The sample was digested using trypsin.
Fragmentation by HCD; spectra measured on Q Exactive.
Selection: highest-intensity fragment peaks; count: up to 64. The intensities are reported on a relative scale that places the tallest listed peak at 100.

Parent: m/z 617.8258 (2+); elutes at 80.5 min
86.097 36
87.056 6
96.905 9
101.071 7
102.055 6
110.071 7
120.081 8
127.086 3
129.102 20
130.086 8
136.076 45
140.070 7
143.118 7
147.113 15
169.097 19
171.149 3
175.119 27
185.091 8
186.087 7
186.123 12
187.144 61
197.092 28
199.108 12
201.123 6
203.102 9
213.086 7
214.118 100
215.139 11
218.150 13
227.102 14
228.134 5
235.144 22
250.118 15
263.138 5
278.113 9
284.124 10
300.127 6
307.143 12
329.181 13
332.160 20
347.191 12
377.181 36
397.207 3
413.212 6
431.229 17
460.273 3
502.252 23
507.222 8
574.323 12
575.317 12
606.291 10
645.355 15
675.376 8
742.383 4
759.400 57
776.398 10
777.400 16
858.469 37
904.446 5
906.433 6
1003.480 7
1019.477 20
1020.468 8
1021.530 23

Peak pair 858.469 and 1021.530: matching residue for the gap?
Here the gap is 163.061, a match for tyrosine (Y) with its residue mass of 163.063.

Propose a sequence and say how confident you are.
1) VNYVNANIEAK: confident

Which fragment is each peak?
  86.097 imm L/I
  87.056 imm N
  102.055 imm E
  129.102 y1-H2O
  130.086 y1-NH3
  136.076 imm Y
  147.113 y1
  186.087 internal NA
  186.123 a2
  197.092 b2-NH3
  201.123 y2-NH3
  214.118 b2
  218.150 y2
  228.134 internal NI
  235.144 internal YV-CO
  250.118 internal NY-CO
  263.138 internal YV
  278.113 internal NY
  329.181 y3-H2O
  347.191 y3
  377.181 b3
  413.212 internal NANI
  460.273 y4
  574.323 y5
  645.355 y6
  759.400 y7
  858.469 y8
  1021.530 y9

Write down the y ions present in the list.
y1, y2, y3, y4, y5, y6, y7, y8 and y9.